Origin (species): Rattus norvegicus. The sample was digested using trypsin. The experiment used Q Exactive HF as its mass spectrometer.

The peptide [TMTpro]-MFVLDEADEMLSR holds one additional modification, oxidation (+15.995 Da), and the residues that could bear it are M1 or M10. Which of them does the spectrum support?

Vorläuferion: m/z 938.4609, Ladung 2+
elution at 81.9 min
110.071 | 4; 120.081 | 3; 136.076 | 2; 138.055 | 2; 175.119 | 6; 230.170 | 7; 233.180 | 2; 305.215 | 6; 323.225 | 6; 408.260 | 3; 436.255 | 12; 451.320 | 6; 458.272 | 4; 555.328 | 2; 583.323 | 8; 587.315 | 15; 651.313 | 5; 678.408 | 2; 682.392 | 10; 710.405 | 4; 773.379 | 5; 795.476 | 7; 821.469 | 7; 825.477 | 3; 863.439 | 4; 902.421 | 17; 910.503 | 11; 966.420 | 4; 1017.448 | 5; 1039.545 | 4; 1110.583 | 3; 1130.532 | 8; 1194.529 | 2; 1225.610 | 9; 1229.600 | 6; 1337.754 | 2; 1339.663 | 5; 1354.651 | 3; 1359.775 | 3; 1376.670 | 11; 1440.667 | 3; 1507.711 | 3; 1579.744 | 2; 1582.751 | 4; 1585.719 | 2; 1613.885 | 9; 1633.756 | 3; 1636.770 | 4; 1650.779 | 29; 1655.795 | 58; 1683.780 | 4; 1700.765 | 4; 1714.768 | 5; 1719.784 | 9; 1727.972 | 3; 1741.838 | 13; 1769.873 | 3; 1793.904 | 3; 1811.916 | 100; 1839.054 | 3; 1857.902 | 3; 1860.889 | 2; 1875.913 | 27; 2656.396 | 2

Supporting ion data: b1+ at 436.255, b3+ at 682.392 and b5+ at 910.503. Fit: M10, not M1. Site assignment: M10 ([TMTpro]-MFVLDEADEM[Oxidation]LSR).

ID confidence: very high
Annotation: {"120.081": "Imm-F", "175.119": "y1+", "305.215": "cleaved tag", "408.260": "a1+", "436.255": "b1+", "458.272": "y4-CH4SO+", "555.328": "a2+", "583.323": "b2+", "587.315": "y5-CH4SO+", "651.313": "y5+", "682.392": "b3+", "773.379": "y7-CH4SO+", "795.476": "b4+", "902.421": "y8-CH4SO+", "910.503": "b5+", "966.420": "y8+", "1017.448": "y9-CH4SO+", "1039.545": "b6+", "1110.583": "b7+", "1130.532": "y10-CH4SO+", "1194.529": "y10+", "1225.610": "b8+", "1229.600": "y11-CH4SO+", "1354.651": "b9+", "1376.670": "y12-CH4SO+", "1440.667": "y12+", "1683.780": "b12-H2O+", "1875.913": "parent+"}